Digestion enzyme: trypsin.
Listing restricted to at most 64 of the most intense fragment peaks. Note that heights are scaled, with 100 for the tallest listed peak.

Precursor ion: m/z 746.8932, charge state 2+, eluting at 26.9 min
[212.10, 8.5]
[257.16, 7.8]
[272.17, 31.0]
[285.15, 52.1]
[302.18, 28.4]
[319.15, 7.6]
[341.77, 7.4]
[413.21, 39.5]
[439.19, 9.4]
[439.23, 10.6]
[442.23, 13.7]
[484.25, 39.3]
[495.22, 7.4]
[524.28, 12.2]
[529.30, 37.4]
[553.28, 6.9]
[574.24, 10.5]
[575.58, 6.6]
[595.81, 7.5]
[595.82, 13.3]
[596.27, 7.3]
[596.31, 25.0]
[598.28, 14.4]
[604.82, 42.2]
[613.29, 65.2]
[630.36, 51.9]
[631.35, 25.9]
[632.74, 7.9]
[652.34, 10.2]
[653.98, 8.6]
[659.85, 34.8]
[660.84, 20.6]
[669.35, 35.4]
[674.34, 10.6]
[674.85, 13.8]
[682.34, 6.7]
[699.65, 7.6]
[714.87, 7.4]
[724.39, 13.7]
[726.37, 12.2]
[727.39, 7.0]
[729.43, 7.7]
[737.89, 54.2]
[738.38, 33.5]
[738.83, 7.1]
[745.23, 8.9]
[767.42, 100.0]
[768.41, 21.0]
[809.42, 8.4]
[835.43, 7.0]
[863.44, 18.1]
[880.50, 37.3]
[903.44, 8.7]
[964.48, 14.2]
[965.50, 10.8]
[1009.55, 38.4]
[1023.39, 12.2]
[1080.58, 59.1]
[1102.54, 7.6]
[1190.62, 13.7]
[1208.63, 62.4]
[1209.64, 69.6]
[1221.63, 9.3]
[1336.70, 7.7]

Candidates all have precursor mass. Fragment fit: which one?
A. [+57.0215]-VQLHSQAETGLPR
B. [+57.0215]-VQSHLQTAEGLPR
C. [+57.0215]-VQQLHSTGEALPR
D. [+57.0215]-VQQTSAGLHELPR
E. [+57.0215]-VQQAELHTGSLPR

Best fit: E
Count the b and y ions that match: 7 for A, 7 for B, 10 for C, 9 for D and 19 for E.

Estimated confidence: 85%
Fragment annotation: 257.16 (a2), 272.17 (y2), 285.15 (b2), 413.21 (b3), 484.25 (b4), 529.30 (y5), 595.82 (y11-H2O^2+), 596.27 (b5-NH3), 596.31 (y11-NH3^2+), 604.82 (y11^2+), 613.29 (b5), 630.36 (y6), 659.85 (b12^2+), 726.37 (b6), 737.89 (precursor-H2O^2+), 738.38 (precursor-NH3^2+), 767.42 (y7), 863.44 (b7), 880.50 (y8), 964.48 (b8), 1009.55 (y9), 1080.58 (y10), 1190.62 (y11-H2O), 1208.63 (y11), 1209.64 (y11 isotope), 1221.63 (b11), 1336.70 (y12)